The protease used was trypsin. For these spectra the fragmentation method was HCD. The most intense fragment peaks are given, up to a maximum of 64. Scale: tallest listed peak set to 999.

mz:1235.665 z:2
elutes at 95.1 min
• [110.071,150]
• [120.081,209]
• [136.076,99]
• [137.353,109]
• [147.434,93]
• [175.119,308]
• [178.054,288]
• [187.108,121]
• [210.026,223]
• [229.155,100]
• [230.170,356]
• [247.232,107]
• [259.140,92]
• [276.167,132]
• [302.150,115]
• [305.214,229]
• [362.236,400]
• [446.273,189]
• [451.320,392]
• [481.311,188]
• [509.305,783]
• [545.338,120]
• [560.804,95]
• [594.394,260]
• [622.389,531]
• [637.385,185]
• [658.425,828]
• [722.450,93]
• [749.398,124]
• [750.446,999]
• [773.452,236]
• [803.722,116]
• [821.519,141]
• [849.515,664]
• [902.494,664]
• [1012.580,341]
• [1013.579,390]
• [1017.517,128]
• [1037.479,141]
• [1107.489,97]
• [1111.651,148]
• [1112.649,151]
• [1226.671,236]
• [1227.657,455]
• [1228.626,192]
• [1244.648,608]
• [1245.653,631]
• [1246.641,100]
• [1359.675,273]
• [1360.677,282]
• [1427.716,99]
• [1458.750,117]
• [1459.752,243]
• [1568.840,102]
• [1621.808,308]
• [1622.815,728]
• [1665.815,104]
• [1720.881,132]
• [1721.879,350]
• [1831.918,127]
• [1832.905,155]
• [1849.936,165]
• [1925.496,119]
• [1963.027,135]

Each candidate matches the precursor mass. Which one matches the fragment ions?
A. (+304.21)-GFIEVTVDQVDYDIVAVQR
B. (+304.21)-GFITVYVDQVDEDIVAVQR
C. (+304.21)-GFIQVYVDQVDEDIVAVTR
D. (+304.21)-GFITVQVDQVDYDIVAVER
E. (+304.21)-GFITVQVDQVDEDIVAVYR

Best fit: C
In terms of matched b and y ions, the counts are 4 for A, 4 for B, 22 for C, 4 for D and 5 for E.

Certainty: high
Marked peaks:
- 120.081: immonium F
- 136.076: immonium Y
- 175.119: y1
- 259.140: y2-NH3
- 276.167: y2
- 305.214: cleaved tag
- 362.236: b1
- 446.273: y4
- 481.311: a2
- 509.305: b2
- 545.338: y5
- 594.394: a3
- 622.389: b3
- 658.425: y6
- 722.450: a4
- 750.446: b4
- 773.452: y7
- 821.519: a5
- 849.515: b5
- 902.494: y8
- 1012.580: b6
- 1013.579: b6 M+1
- 1017.517: y9
- 1111.651: b7
- 1112.649: b7 M+1
- 1226.671: b8
- 1244.648: y11
- 1245.653: y11 M+1
- 1359.675: y12
- 1360.677: y12 M+1
- 1458.750: y13
- 1568.840: b11
- 1621.808: y14
- 1720.881: y15
- 1831.918: y16-NH3